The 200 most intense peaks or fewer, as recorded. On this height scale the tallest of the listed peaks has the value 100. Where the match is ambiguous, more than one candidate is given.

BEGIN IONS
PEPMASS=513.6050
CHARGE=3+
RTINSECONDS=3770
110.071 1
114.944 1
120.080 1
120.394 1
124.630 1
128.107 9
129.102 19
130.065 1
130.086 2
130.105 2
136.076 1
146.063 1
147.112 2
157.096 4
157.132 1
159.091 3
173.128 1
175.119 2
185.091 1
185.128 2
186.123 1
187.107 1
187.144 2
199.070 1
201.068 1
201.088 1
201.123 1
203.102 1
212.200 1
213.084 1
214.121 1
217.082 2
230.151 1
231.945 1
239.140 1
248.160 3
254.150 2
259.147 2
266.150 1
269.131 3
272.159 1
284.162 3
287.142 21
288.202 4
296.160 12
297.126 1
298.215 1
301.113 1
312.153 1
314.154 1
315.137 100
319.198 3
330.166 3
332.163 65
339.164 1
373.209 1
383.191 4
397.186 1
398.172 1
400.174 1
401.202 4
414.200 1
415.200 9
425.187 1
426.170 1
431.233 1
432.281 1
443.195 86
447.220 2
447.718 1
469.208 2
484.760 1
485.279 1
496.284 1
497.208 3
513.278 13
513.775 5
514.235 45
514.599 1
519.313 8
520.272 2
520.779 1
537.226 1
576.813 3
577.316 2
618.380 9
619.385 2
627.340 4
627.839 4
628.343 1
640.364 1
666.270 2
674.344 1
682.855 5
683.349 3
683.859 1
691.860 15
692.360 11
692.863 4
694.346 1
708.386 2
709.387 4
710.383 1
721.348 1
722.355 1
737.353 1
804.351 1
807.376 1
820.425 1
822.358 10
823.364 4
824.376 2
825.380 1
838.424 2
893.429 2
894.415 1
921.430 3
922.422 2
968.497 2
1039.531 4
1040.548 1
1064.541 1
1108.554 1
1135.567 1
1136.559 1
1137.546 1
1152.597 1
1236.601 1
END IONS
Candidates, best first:
* GVETIANDVVSLATK and a sodium ion in place of a proton (+21.982 Da), position not fixed by the fragments - probable
Neutral mass: 1537.793 Da
Peak annotations: 129.10 is a2+ | 691.86 is y13++ | 692.36 is y13++ isotope | 822.36 is b8+ | 618.38 is y6+ | 519.31 is y5+ | 682.86 is y13-H2O++ | 627.34 is y12++ | 157.10 is b2+ | 627.84 is y12++ isotope | 692.86 is y13++ 2nd isotope | 1039.53 is y10+ | 823.36 is b8+ isotope | 330.17 is VET internal | 248.16 is y2+ | 921.43 is b9+ | 319.20 is y3+ | 576.81 is y11++ | 619.39 is y6+ isotope | 577.32 is y11++ isotope | 130.09 is y1-NH3+ | 147.11 is y1+ | 254.15 is SLA-H2O internal | 130.11 is a2+ isotope | 893.43 is a9+ | 520.27 is y10++ | 968.50 is y9+ | 484.76 is y9++ | 272.16 is SLA internal | 432.28 is y4+ | 230.15 is y2-H2O+ | 628.34 is y12++ 2nd isotope | 520.78 is y10++ isotope | 804.35 is b8-H2O+ | 312.15 is VET-H2O internal | 373.21 is SLAT internal

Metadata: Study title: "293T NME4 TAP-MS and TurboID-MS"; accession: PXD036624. Sample origin: Homo sapiens. Recorded for this sample: strain: HEK293T; material: cells; treatment: bait: NME4. Digestion protease: trypsin. Instrument and fragmentation method: Q Exactive HF, HCD.